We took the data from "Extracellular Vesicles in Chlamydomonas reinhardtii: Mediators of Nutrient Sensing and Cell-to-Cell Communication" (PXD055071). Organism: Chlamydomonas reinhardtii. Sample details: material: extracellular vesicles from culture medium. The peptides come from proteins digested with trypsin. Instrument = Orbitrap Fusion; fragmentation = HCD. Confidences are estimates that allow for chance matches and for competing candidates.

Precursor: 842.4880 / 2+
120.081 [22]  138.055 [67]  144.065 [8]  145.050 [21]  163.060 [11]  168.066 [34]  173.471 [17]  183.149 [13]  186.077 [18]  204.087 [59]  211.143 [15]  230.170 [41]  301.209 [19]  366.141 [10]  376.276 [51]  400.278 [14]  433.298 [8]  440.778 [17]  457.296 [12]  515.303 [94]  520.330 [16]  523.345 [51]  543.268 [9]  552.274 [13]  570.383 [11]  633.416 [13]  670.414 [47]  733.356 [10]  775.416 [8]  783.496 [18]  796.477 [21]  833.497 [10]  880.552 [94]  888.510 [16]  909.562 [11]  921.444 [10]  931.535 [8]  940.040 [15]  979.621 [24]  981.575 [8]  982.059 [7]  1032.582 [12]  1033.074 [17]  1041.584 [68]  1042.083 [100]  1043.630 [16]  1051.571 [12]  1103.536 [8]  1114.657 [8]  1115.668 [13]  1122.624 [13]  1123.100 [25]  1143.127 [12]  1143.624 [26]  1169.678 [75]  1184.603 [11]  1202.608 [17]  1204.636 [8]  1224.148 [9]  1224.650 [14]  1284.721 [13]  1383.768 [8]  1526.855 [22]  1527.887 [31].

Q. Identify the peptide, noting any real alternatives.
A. [TMT6plex]-AVDPYLYLSGK[TMT6plex]
Chance of being right: 99%

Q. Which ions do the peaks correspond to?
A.
  515.303 b3
  1169.678 y8
  376.276 y1
  230.170 tag ion
  796.477 y5
  301.209 b1
  520.330 y3
  888.510 b6
  400.278 b2
  1284.721 y9
  633.416 y4
  1051.571 b7
  909.562 y6
  833.497 prec-18(2+)
  775.416 b5
  433.298 y2
  1383.768 y10

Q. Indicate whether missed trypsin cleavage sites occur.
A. No.

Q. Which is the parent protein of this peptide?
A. Pherophorin domain-containing protein (CHLRE_06g258800v5, A0A2K3DMI5), residues 1234 to 1244 (not unique: other genes encoding it, 1).

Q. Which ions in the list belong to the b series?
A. b1, b2, b3, b5, b6 and b7.